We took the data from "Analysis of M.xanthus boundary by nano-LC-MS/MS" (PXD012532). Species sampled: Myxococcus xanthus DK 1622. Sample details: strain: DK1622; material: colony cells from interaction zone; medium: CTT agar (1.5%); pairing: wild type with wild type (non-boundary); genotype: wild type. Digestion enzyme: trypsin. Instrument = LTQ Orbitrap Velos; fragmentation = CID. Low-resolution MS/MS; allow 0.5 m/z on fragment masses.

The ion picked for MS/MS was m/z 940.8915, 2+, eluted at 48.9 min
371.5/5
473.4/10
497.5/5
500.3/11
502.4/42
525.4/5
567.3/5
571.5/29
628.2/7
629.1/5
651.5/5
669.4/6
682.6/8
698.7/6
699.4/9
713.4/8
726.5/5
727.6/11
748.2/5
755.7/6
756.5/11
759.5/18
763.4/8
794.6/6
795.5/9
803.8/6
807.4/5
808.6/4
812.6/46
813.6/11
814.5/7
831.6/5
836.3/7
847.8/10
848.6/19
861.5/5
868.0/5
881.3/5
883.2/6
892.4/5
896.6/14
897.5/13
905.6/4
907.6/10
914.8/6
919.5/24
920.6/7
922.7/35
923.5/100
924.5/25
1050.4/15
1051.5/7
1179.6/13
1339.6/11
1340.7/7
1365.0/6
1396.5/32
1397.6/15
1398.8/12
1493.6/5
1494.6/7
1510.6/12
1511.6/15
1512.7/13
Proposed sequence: VSAINGC(+57.02)EMC(+57.02)MQSHEK
Assignment confidence: 99%
Calculated monoisotopic mass: 1879.7685 Da
Intensity explained: 32%
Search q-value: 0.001
Species: Myxococcus xanthus
Cleavage: one end was not made by the enzyme
Peak annotations: 812.6 -> y13^2+, 1396.5 -> y11, 919.5 -> y7, 759.5 -> y6, 1050.4 -> y8, 1397.6 -> y11 M+1, 1179.6 -> y9, 1510.6 -> y12, 500.3 -> y4, 1339.6 -> y10, 847.8 -> y14^2+, 1340.7 -> y10 M+1, 920.6 -> y7 M+1, 1051.5 -> y8 M+1, 628.2 -> y5, 1493.6 -> y12-NH3, 831.6 -> b8, 371.5 -> b4, 525.4 -> b6-NH3